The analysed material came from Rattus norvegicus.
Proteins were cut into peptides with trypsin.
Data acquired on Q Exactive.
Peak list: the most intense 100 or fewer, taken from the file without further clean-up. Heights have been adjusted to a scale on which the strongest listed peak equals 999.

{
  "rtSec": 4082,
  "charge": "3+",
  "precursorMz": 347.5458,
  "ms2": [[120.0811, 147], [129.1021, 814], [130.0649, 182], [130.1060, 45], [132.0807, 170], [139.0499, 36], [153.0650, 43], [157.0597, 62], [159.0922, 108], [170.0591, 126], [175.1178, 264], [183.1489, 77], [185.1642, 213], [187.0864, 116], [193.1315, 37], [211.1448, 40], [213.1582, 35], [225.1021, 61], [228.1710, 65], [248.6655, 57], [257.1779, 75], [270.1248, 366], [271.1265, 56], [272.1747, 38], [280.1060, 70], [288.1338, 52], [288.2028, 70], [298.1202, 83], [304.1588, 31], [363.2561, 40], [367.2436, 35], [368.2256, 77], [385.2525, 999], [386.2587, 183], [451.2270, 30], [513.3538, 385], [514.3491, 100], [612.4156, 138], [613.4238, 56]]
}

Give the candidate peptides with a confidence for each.
EWLVKPIR
Estimated confidence: firm

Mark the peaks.
385.2525 [y3], 513.3538 [y4], 175.1178 [y1], 185.1642 [int(LV-CO)], 386.2587 [y3 iso1], 612.4156 [y5], 159.0922 [imm W], 298.1202 [b2-H2O], 183.1489 [int(PI-CO)], 368.2256 [y3-NH3], 257.1779 [y4²⁺], 288.2028 [y2], 228.1710 [int(VK)], 248.6655 [y4-NH3²⁺], 613.4238 [y5 iso1], 288.1338 [a2], 363.2561 [y6²⁺], 211.1448 [int(PI)], 193.1315 [y3²⁺], 213.1582 [int(LV)], 367.2436 [y3-H2O]

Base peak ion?
Ion: y3. m/z: 385.2525. Corresponds to the last 3 residues (PIR), charge 1+.